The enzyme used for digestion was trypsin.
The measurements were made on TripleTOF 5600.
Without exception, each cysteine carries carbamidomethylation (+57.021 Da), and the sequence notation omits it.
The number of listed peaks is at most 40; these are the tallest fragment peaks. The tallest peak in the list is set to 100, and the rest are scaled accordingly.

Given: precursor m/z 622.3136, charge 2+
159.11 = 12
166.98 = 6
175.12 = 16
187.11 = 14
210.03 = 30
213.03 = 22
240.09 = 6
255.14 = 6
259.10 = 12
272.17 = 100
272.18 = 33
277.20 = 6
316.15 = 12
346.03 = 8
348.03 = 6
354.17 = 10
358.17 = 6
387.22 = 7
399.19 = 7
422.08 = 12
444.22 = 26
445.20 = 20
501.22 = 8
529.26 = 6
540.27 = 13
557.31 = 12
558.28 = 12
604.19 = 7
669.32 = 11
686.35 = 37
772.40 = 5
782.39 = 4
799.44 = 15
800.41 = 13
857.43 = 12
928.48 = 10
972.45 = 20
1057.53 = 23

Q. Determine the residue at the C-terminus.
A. Arginine (R).

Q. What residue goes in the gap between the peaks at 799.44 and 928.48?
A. It works out to 129.04, which fits glutamate (E) (residue mass 129.04).

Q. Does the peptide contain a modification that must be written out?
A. None.

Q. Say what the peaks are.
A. 272.17 is y2+, 686.35 is y6+, 444.22 is y4+, 1057.53 is y9+, 972.45 is b9+, 445.20 is b4+, 175.12 is y1+, 799.44 is y7+, 187.11 is b2+, 540.27 is b5-H2O+, 800.41 is b7+, 159.11 is a2+, 557.31 is y5+, 316.15 is b3+, 558.28 is b5+, 857.43 is b8+, 669.32 is b6-H2O+, 928.48 is y8+, 501.22 is int EEIE, 255.14 is y2-NH3+, 529.26 is y9++, 782.39 is b7-H2O+

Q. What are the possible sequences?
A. SVEEIEIGDPR
Match confidence: confident

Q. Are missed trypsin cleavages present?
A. There are none.

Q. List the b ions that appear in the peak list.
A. b2, b3, b4, b5, b7, b8 and b9.

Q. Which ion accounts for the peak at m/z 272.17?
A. Assignment for m/z 272.17: y2+, i.e. the last 2 residues (PR), charge 1+.

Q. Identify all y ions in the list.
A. y1, y2, y4, y5, y6, y7, y8 and y9.